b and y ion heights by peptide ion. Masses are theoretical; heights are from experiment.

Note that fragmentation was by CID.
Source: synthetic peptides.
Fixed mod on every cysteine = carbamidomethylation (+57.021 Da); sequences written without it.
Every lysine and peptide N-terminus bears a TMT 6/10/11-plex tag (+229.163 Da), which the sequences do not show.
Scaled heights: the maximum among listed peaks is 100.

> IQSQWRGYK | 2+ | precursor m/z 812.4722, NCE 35
343.2543; 53 b1
376.2757; 69 y1
376.7345; 3 y4²⁺
469.7741; 5 y5²⁺
471.3128; 46 b2
514.7956; 3 b6²⁺
533.8034; 7 y6²⁺
539.3391; 15 y2
543.3063; 8 b7²⁺
558.3448; 17 b3
577.3194; 10 y7²⁺
596.3605; 100 y3
624.8380; 34 b8²⁺
641.3487; 20 y8²⁺
686.4034; 51 b4
752.4617; 31 y4
872.4828; 24 b5
938.5410; 46 y5
1028.5839; 51 b6
1066.5995; 27 y6
1085.6053; 3 b7
1153.6316; 75 y7
1248.6687; 56 b8
1281.6902; 92 y8

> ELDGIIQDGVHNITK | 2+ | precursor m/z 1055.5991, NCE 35
359.2128; 10 b1
376.2757; 7 y1
472.2969; 7 b2
477.3234; 16 y2
587.3238; 72 b3
590.4075; 10 y3
644.3453; 15 b4
703.8775; 2 b11²⁺
704.4504; 20 y4
757.4293; 28 b5
760.8990; 6 b12²⁺
762.4408; 7 y12²⁺
817.4410; 2 b13²⁺
819.9543; 3 y13²⁺
841.5093; 30 y5
867.9648; 2 b14²⁺
870.5134; 20 b6
876.4963; 5 y14²⁺
940.5778; 5 y6
997.5992; 100 y7
998.5720; 43 b7
1112.6261; 17 y8
1113.5989; 88 b8
1170.6204; 6 b9
1240.6847; 12 y9
1269.6888; 14 b10
1353.7688; 22 y10
1406.7477; 7 b11
1466.8528; 2 y11
1520.7906; 7 b12
1523.8743; 51 y12
1633.8748; 6 b13
1638.9012; 5 y13
1734.9224; 2 b14
1751.9854; 3 y14

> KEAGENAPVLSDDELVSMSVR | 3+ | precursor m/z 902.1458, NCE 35
358.7390; 6 b2²⁺
487.2896; 96 b5²⁺
492.2599; 4 y4
544.3110; 51 b6²⁺
575.7740; 2 y10²⁺
579.2919; 100 y5
587.4281; 6 b1
619.2901; 4 y11²⁺
628.3560; 22 b8²⁺
675.8321; 4 y12²⁺
677.8902; 43 b9²⁺
678.3604; 33 y6
716.4707; 2 b2
725.3663; 65 y13²⁺
734.4322; 33 b10²⁺
773.8927; 24 y14²⁺
777.9482; 4 b11²⁺
787.5078; 6 b3
791.4444; 10 y7
809.4113; 2 y15²⁺
835.4617; 29 b12²⁺
844.5293; 14 b4
866.4327; 16 y16²⁺
920.4870; 18 y8
930.9540; 6 y17²⁺
957.4965; 24 b14²⁺
959.4648; 2 y18²⁺
973.5718; 10 b5
1014.0385; 24 b15²⁺
1035.5139; 25 y9
1063.5728; 22 b16²⁺
1087.6147; 10 b6
1107.0887; 8 b17²⁺
1150.5409; 25 y10
1158.6519; 43 b7
1172.6090; 4 b18²⁺
1216.1250; 4 b19²⁺
1237.5729; 69 y11
1255.7047; 2 b8
1265.6592; 4 b20²⁺
1350.6570; 31 y12
1354.7731; 6 b9
1449.7253; 6 y13
1546.7781; 39 y14
1617.8153; 6 y15

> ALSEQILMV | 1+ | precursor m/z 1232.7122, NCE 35
414.2914; 3 b2
501.3234; 3 b3
630.3660; 11 b4
758.4246; 41 b5
871.5087; 62 b6
984.5927; 100 b7
1115.6332; 71 b8

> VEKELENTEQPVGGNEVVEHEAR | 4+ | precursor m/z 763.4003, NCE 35
246.1561; 3 y2
256.6324; 2 y4²⁺
370.6879; 1 y6²⁺
375.1987; 3 y3
408.2732; 1 b3²⁺
420.2221; 2 y7²⁺
458.2812; 2 b2
472.7945; 5 b4²⁺
512.2576; 8 y4
529.3365; 7 b5²⁺
541.7649; 4 y9²⁺
570.2756; 4 y10²⁺
593.8578; 16 b6²⁺
598.7864; 10 y11²⁺
641.3002; 12 y5
648.3206; 1 y12²⁺
650.8793; 8 b7²⁺
665.3118; 1 y18³⁺
696.8469; 31 y13²⁺
701.4031; 16 b8²⁺
740.3686; 20 y6
746.0208; 2 y20³⁺
765.9244; 4 b9²⁺
829.9537; 100 b10²⁺
839.4370; 11 y7
878.4801; 2 b11²⁺
892.8009; 5 b20³⁺
908.1209; 1 y22³⁺
928.0143; 21 b12²⁺
932.9428; 1 y17²⁺
935.8151; 14 b21³⁺
956.5250; 6 b13²⁺
959.4941; 5 b22³⁺
968.4796; 4 y8
985.0358; 5 b14²⁺
1042.0573; 1 b15²⁺
1082.5225; 2 y9
1106.5785; 12 b16²⁺
1139.5439; 3 y10
1156.1127; 5 b17²⁺
1196.5654; 14 y11
1205.6470; 3 b18²⁺
1270.1682; 1 b19²⁺
1295.6339; 2 y12
1392.6866; 6 y13
1658.9001; 1 b10

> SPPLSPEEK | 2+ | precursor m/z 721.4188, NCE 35
317.2022; 17 b1
366.2105; 2 y4²⁺
376.2757; 8 y1
409.7265; 1 y5²⁺
505.3183; 10 y2
514.7949; 5 y7²⁺
563.3213; 100 y8²⁺
624.3918; 5 b4
634.3609; 2 y3
711.4238; 5 b5
731.4137; 20 y4
818.4457; 12 y5
931.5298; 3 y6
937.5192; 4 b7
1028.5825; 7 y7
1066.5618; 4 b8
1125.6353; 29 y8